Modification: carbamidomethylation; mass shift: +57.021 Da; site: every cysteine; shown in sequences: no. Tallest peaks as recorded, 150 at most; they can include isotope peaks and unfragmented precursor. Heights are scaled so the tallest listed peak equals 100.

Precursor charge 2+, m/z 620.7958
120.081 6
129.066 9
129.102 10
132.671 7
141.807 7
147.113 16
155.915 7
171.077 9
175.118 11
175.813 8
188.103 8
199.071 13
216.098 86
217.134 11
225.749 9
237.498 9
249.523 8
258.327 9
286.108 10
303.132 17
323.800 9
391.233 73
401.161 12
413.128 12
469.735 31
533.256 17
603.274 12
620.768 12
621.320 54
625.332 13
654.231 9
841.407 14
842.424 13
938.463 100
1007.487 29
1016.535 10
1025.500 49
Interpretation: TNSPTDSFPFK (99%)
Modified residues: none; Calculated monoisotopic mass: 1239.5772 Da; Precursor mass error: -0.1 ppm; Backbone bonds with an ion: 6 of 10; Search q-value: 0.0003; Protein match: Uncharacterized protein LOC113505626 isoform X1 (LOC113505626, A0A7E5WTR7); Position in protein: 844-854; Residues whose order the peaks leave open: T1-N2, T5-D6, S7-F8, P9-F10
Annotation: 120.081 F immonium; 129.102 y1-H2O+; 147.113 y1+; 188.103 a2+; 199.071 b2-NH3+; 216.098 b2+; 286.108 b3-NH3+; 303.132 b3+; 391.233 y3+; 469.735 y8++; 625.332 y5+; 841.407 y7+; 938.463 y8+; 1007.487 y9-H2O+; 1025.500 y9+

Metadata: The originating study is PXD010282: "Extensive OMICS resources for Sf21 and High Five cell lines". The study's record names Spodoptera frugiperda and Trichoplusia ni. Conditions of this sample: strain: High Five; material: cells; extract: tryptic peptides, high pH reversed-phase prefractionated; method: MaxQuant Andromeda peak list, HCD FTMS. Digestion enzyme: trypsin. Where isotope peaks gave a fragment's charge, it was converted to its singly charged m/z.